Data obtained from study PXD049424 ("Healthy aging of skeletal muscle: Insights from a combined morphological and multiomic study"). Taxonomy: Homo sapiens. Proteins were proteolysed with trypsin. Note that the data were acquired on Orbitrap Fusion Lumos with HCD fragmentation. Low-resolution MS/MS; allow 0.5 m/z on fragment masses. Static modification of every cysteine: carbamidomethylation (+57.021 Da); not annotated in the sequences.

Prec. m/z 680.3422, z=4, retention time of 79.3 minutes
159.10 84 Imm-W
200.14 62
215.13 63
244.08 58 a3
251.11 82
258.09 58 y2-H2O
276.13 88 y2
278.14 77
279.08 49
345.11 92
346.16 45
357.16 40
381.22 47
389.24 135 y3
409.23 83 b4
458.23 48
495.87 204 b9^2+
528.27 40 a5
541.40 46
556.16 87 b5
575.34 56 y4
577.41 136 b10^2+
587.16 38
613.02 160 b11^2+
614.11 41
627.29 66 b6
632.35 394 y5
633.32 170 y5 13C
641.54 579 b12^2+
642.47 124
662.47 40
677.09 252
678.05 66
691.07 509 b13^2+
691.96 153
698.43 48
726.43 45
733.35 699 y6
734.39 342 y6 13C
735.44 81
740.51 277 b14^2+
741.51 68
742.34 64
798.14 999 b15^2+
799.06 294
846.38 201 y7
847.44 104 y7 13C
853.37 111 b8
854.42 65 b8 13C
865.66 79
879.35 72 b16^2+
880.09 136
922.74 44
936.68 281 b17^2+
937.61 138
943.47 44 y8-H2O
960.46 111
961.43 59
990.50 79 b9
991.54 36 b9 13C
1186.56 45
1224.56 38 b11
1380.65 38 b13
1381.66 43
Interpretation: AEAHFALIHYAGVVDYN[Deamidated]ITGWLEK (confidence 75%); AEAHFALIHYAGVVDYNITGWLEK isolated at M+1 (confidence 10%)
A deamidated peptide is hard to tell from a heavier isotope of the unmodified one.
Taxon: Homo sapiens